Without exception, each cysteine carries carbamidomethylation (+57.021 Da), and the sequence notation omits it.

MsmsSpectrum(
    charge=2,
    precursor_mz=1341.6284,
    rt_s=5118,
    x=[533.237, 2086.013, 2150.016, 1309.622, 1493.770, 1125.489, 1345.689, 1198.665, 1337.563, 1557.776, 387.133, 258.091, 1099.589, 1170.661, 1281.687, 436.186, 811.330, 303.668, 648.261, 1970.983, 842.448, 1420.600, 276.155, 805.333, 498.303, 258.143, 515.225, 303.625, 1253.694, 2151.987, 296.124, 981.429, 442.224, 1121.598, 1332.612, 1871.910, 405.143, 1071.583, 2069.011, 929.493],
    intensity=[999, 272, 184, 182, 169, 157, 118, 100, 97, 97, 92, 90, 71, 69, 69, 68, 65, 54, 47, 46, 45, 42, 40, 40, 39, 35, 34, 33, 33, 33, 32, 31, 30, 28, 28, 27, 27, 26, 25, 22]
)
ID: RVLECLASGIVM[+15.9949]PDGSGIYDPCEK - secure
Modified residues: oxidation on M12; Formula: C113H184N30O39S3; Theoretical neutral mass: 2681.2499 Da; Mass error: -2.9 ppm; Explained intensity: 90%; Protein: Interleukin enhancer-binding factor 3 (ILF3, Q12906); Taxon: Homo sapiens; Measured neutral mass: 2681.242 Da; Order not fixed by the main ion series: R1-E4, C5-A7, G9-I10, P13-D14, G15-S16, G17-I18, E23-K24
Explained peaks: 258.091 int. PC | 258.143 y(2)-H2O | 276.155 y(2) | 387.133 int. PCE | 436.186 y(3) | 498.303 b(4) | 515.225 y(4)-H2O | 533.237 y(4) | 648.261 y(5) | 811.330 y(6) | 842.448 b(7) | 929.493 b(8) | 981.429 y(8) | 1099.589 b(10) | 1125.489 y(10) | 1170.661 a(11) | 1198.665 b(11) | 1281.687 b(12)-CH4SO | 1309.622 precursor-CH4SO^2+ | 1332.612 precursor-H2O^2+ | 1337.563 y(12) | 1345.689 b(12) | 1420.600 y(13)-CH4SO | 1493.770 b(14)-CH4SO | 1557.776 b(14) | 1871.910 b(18) | 1970.983 b(19)-CH4SO | 2086.013 b(20)-CH4SO | 2150.016 b(20)

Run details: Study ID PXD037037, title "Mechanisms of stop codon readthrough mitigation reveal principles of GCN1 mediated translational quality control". The study covers Caenorhabditis elegans and Homo sapiens. The sample was digested using trypsin. The mass spectrometer used was Q Exactive HF, with HCD as the fragmentation method.